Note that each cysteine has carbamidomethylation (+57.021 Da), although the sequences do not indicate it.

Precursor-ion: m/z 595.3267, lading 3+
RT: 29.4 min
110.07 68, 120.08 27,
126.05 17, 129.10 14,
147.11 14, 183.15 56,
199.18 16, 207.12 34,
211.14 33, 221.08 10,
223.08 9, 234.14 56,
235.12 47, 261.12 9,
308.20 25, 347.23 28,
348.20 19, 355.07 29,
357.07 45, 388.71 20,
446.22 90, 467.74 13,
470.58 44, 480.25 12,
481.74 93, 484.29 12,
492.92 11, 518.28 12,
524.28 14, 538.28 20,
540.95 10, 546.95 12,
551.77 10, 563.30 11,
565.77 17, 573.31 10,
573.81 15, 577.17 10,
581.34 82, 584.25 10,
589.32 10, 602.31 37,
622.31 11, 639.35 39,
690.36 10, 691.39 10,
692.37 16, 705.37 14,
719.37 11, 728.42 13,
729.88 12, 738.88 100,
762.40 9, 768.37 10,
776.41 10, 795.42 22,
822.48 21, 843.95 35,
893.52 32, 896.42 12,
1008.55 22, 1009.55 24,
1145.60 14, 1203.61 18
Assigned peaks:
- immonium H, 110.07
- y1-H2O+, 129.10
- y1+, 147.11
- int PL-CO, 183.15
- int PH-CO, 207.12
- int PL, 211.14
- y2+, 234.14
- int PH, 235.12
- int PY, 261.12
- b3+, 308.20
- y3+, 347.23
- int PHI, 348.20
- b7++, 388.71
- b8++, 446.22
- b9++, 481.74
- y4+, 484.29
- y13+++, 492.92
- b10++, 538.28
- y10++, 573.31
- y5+, 581.34
- int PYAHD, 584.25
- precursor-H2O+++, 589.32
- b11++, 602.31
- b6+, 639.35
- y12++, 690.36
- y6-H2O+, 691.39
- y6-NH3+, 692.37
- b13++, 719.37
- y13-H2O++, 729.88
- y13++, 738.88
- b7+, 776.41
- y14++, 795.42
- y7+, 822.48
- y15++, 843.95
- y8+, 893.52
- y9+, 1008.55
- y9+ iso1, 1009.55
- y10+, 1145.60
- b11+, 1203.61
Match: PPLPYAHDALQPHISK
Certainty: high, 90%
Molecular formula: C83H126N22O22 | Precursor mass error: +9.3 ppm | Explained intensity: 75% | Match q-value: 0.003 | Measured neutral mass: 1782.958 Da | Peptide ends: one end was not made by the enzyme | Order not shown by the fragments: Y5-A6

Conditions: Experimental condition: material: biological traces on historical clothing; extract: SDS-PAGE single band, trypsin digest. The protein sample was treated with trypsin for digestion. For these measurements the instrument was Orbitrap Astral.